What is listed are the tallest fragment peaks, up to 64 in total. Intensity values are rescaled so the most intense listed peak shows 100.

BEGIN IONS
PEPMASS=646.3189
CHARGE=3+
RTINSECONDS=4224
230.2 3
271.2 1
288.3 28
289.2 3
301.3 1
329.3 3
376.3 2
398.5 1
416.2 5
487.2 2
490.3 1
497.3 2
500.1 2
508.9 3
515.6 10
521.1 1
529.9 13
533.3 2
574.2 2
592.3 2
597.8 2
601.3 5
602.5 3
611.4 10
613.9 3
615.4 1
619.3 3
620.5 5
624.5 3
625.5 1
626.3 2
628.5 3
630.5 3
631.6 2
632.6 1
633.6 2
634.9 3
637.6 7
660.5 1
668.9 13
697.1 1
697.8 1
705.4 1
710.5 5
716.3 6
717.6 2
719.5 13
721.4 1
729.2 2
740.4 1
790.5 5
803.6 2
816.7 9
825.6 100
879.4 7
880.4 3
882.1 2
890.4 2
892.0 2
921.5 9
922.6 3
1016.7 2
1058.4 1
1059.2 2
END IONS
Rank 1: (tmt)-LFEGNMHYDTPDIR (almost certain)
Elemental formula: C83[13C]4H130N21[15N]O26S; Error: -0.2 ppm; Explained intensity: 65%; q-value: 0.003; Source protein: Neuropilin-2 (NRP2, O60462); Location: 548-561; Neutral mass: 1935.935 Da; Stretches of unproven order: L1-E3, G4-N5, P11-D12, I13-R14
Assigned peaks:
288.3 y2
508.9 y8^2
529.9 b7^2
611.4 b8^2
619.3 b3
668.9 b9^2
716.3 y6
719.5 b10^2
790.5 b5
816.7 b12-H2O^2
825.6 b12^2
879.4 y7
880.4 y7 13C
921.5 b6
922.6 b6 13C

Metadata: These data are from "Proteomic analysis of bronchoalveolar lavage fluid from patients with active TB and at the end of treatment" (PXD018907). Organism(s): Homo sapiens. Sample conditions: material: bronchoalveolar lavage fluid supernatant; mixed groups: active TB pretreatment and end of treatment in one TMT set; extract: albumin and IgG depleted, C18 StageTip fractionated peptides; fraction: fraction 3. Cleavage enzyme: trypsin. MS instrument: Orbitrap Fusion Lumos | fragmentation: CID. Fragment m/z values are accurate only to about 0.5.